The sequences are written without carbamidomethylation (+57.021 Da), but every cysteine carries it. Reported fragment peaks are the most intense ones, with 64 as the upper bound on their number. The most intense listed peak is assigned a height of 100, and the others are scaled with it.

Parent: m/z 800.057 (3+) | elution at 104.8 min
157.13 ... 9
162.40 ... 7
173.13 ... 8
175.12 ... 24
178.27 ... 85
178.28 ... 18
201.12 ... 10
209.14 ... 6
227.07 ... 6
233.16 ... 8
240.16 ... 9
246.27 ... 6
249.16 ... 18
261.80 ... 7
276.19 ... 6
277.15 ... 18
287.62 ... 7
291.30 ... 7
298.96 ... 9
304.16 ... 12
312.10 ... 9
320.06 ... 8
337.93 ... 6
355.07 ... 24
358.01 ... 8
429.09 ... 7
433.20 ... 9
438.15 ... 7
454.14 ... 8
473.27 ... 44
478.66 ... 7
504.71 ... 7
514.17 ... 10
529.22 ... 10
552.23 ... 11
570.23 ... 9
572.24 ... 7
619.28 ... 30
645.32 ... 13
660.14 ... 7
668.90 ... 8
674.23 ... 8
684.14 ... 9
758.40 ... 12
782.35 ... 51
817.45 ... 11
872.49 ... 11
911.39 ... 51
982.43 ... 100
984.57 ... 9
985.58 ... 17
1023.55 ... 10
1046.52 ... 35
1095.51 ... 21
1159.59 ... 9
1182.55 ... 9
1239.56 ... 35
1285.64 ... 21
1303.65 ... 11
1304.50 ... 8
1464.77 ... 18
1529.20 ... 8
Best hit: YLLQK(ac)ENDLGSLAEYWEER
Confidence: very strong
Modifications: acetylation on K5
Formula: C108H160N26O36
Monoisotopic mass: 2397.1489 Da
Matched intensity: 50%
Backbone bonds with an ion: 13 of 18
Peptide ends: one end was not made by the enzyme
Order taken from the database: Y1-L2, L3-E6, N7-D8
Ion assignments: 173.13 = internal-SL-CO, 175.12 = y1, 201.12 = internal-SL, 249.16 = a2, 277.15 = b2, 304.16 = y2, 433.20 = y3, 529.22 = internal-K(ac)END, 619.28 = y4, 782.35 = y5, 817.45 = b6, 911.39 = y6, 982.43 = y7, 1046.52 = b8, 1095.51 = y8, 1159.59 = b9, 1182.55 = y9, 1239.56 = y10, 1285.64 = b11-H2O, 1303.65 = b11

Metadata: Sample origin: Saccharomyces cerevisiae. Experimental condition: run type: fraction series; material: purified MCM2-7 double hexamer-Sld3/Sld7 protein complex; treatment: BS3 crosslinking; dose: 5 mM BS3; extract: tryptic peptides, size exclusion enriched crosslinked peptides; fraction: SEC fraction 9. Digestion was done with trypsin. The mass spectrometer used for acquisition was Orbitrap Fusion Lumos.